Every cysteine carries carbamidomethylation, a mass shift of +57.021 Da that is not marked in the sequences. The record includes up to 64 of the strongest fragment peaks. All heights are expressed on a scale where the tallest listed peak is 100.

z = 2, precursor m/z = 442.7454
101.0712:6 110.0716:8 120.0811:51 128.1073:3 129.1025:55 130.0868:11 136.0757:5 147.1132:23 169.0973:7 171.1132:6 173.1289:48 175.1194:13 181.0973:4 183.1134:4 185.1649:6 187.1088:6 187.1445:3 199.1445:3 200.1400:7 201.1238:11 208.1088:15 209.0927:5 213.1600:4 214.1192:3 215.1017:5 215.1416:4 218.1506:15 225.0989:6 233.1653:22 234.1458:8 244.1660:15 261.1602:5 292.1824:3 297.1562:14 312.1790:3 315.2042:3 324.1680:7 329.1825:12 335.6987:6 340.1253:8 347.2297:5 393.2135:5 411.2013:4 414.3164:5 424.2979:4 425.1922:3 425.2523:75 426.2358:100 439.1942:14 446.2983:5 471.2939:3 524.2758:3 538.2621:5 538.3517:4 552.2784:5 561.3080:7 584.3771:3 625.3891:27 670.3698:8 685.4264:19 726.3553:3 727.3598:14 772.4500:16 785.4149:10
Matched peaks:
mz,ion
110.0716,imm H
129.1025,y1-H2O
130.0868,y1-NH3
147.1132,y1
187.1088,a2
215.1017,b2
215.1416,y4-NH3^2
234.1458,y2
292.1824,y5^2
335.6987,y6^2
347.2297,y3
393.2135,y7^2
411.2013,a4
439.1942,b4
446.2983,y4
538.2621,b5
785.4149,y7
Potential peptides:
1) VDSHVISK (90%)
PTMs: none
Molecular formula: C38H65N11O13
Monoisotopic mass: 883.4763 Da
Mass error: -0.1 ppm
Observed mass: 883.476 Da
Peptide ends: one end was not made by the enzyme
Residues the ladder does not order: none

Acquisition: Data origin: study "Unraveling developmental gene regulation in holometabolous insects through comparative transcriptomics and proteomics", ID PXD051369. organism=Bombyx mori. Experimental condition: material: whole animal; time: pupa, day 3 post-pupation; stage: pupa. The enzyme used for digestion was trypsin. Fragment spectra were generated by HCD and measured on Orbitrap Exploris 480.